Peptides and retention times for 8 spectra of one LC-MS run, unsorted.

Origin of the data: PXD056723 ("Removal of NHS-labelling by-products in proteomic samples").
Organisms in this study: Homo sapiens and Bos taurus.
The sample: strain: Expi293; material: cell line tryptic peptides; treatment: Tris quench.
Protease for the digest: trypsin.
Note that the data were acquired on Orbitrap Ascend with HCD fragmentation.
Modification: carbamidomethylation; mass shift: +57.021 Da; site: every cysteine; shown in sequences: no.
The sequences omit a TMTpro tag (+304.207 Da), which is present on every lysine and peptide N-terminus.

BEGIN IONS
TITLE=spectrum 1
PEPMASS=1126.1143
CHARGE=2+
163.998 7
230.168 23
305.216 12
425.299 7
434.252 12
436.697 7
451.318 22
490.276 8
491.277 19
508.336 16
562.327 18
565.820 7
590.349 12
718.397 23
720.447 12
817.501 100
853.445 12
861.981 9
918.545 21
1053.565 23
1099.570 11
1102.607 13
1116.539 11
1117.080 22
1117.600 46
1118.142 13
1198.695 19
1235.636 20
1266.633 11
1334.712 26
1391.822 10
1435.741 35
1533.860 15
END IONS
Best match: EGVQGPLNVSLSEEGK, probability 99%
Explained peaks: b1 434.252 | y1 451.318 | b2 491.277 | y2 508.336 | b3 590.349 | b4 718.397 | y5 853.445 | y7 1053.565 | parent-NH3++ 1117.600 | b9 1198.695 | y12 1533.860
Probably co-isolated: ADAASSLTVDVTPPTAK, charge 2, m/z 1126.62; its peaks: y4 720.447 | y5 817.501 | b10 1235.636 | b12 1435.741
Retention time: 57.7 min

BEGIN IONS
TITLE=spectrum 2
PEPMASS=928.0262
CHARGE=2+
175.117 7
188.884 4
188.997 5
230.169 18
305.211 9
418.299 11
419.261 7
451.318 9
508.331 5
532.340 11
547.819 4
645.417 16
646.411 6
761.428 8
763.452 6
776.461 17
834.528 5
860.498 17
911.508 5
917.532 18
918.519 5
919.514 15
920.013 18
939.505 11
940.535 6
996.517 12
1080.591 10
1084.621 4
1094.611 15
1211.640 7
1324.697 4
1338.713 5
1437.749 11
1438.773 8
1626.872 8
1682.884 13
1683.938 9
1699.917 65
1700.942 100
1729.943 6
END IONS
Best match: LVEDMENKIR, probability 99%
Explained peaks: y1 175.117 | cleaved tag 305.211 | b1 418.299 | y6++ 547.819 | b3 646.411 | b4 761.428 | parent-NH3++ 919.514 | parent-NH3++ M+1 920.013 | y6 1094.611 | y8 1338.713 | y9 1437.749
Probably co-isolated: NILMYGPPGTGK, charge 2, m/z 928.52; its peaks: y1 451.318 | b2 532.340 | b4 776.461 | y7 917.532 | y8 1080.591 | y9 1211.640
Retention time: 61.5 min

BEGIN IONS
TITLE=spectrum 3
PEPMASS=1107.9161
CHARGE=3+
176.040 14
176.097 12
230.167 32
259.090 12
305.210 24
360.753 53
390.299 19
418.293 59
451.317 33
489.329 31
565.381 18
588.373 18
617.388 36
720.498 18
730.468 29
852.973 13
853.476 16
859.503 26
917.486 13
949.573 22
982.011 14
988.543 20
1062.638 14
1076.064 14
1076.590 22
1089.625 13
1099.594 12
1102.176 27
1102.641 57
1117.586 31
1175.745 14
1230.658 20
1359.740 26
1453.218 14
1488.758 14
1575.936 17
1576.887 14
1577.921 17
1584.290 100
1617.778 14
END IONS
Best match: IAQLEEELEEEQGNTELINDRLK, probability 99%
Explained peaks: internal-EE 259.090 | cleaved tag 305.210 | y3++ 360.753 | a1 390.299 | b1 418.293 | y1 451.317 | b2 489.329 | y7++ 588.373 | b3 617.388 | y3 720.498 | b4 730.468 | y12++ 852.973 | y12++ M+1 853.476 | b5 859.503 | y13++ 917.486 | y5 949.573 | y14++ 982.011 | b6 988.543 | y6 1062.638 | b7-H2O 1099.594 | b7 1117.586 | y7 1175.745 | b8 1230.658 | b9 1359.740 | b10 1488.758 | y11 1576.887 | b11 1617.778
Retention time: 76.6 min

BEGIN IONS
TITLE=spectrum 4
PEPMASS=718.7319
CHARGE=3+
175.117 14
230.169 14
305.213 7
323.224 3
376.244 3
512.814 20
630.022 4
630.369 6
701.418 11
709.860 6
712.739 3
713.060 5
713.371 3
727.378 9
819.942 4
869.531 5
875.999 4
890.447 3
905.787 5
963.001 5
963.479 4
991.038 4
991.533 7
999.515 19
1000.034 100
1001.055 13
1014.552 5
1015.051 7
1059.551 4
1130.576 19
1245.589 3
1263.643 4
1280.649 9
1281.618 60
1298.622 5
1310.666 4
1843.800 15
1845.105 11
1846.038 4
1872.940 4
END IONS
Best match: AKTDAGGEDAILQTR, probability 99%
Explained peaks: y1 175.117 | cleaved tag 305.213 | b1 376.244 | b4++ 512.814 | y6 701.418 | parent-H2O+++ 712.739 | parent-NH3+++ 713.060 | b9++ 727.378 | b12++ 875.999 | y10 1059.551 | y11 1130.576 | y12 1245.589
Retention time: 41.4 min

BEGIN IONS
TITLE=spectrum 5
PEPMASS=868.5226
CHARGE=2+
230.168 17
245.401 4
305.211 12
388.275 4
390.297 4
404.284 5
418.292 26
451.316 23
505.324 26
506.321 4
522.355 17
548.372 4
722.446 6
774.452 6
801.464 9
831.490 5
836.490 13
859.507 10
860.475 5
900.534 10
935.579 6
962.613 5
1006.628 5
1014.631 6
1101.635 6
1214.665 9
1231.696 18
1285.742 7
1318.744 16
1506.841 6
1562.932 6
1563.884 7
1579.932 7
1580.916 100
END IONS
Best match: LSPQAVNSIAK, probability 99%
Explained peaks: cleaved tag 305.211 | a1 390.297 | b1 418.292 | y1 451.316 | b2 505.324 | y2 522.355 | b5 801.464 | parent-H2O++ 859.507 | b6 900.534 | y6 935.579 | y7 1006.628 | b8 1101.635 | b10 1285.742 | y10 1318.744
Retention time: 54.3 min

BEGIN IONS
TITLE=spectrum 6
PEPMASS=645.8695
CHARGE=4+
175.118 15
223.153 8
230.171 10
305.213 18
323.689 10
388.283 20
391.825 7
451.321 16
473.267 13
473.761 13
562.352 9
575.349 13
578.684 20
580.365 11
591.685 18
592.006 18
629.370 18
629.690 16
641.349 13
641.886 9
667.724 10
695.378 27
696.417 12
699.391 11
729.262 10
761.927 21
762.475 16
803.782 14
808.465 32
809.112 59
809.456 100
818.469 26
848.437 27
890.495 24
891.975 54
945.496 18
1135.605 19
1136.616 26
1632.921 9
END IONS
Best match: AAQASDLEKIHLDEK, probability 99%
Explained peaks: cleaved tag 305.213 | y1 451.321 | y5++ 473.267 | y2-H2O 562.352 | b3 575.349 | y2 580.365 | b11+++ 591.685 | b12+++ 629.370 | b13+++ 667.724 | y3 695.378 | b9++ 761.927 | y4 808.465 | b10++ 818.469 | b6 848.437
Retention time: 50.0 min

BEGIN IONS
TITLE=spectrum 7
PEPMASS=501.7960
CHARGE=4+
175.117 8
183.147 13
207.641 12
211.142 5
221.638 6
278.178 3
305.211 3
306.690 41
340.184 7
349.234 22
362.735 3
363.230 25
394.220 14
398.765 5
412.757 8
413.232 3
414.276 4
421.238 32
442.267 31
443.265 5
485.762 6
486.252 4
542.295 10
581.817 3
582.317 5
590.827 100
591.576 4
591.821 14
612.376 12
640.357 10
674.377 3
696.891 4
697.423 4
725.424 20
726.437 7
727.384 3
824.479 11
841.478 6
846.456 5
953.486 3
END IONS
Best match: HLGLVPLEPGGWLRR, probability 99%
Explained peaks: y1 175.117 | internal-PL-CO 183.147 | internal-PL 211.142 | b1++ 221.638 | b2++ 278.178 | cleaved tag 305.211 | b3++ 306.690 | internal-PLE 340.184 | b4++ 363.230 | y10+++ 394.220 | a1 414.276 | y7++ 421.238 | b1 442.267 | y8++ 485.762 | y9++ 542.295 | y10-H2O++ 581.817 | y10-NH3++ 582.317 | y10++ 590.827 | b3 612.376 | y11++ 640.357 | y12++ 696.891 | y6-NH3 727.384 | y7 841.478 | y8-NH3 953.486
Retention time: 65.4 min

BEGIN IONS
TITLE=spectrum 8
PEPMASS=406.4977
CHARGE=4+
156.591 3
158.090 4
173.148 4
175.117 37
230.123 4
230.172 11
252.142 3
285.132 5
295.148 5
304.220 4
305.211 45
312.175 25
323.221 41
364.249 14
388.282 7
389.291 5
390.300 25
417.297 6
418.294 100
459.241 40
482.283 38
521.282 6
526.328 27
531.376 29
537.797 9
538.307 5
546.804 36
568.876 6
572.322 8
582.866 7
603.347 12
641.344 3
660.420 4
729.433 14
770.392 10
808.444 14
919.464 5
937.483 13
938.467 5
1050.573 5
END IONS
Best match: LIEPLTNLIHR, probability 98%
Explained peaks: y2++ 156.591 | y1-NH3 158.090 | y1 175.117 | y2-NH3 295.148 | cleaved tag 305.211 | y2 312.175 | a1 390.300 | b1 418.294 | y8++ 482.283 | b2 531.376 | y9-H2O++ 537.797 | y9++ 546.804 | y10++ 603.347 | b3 660.420
Retention time: 65.2 min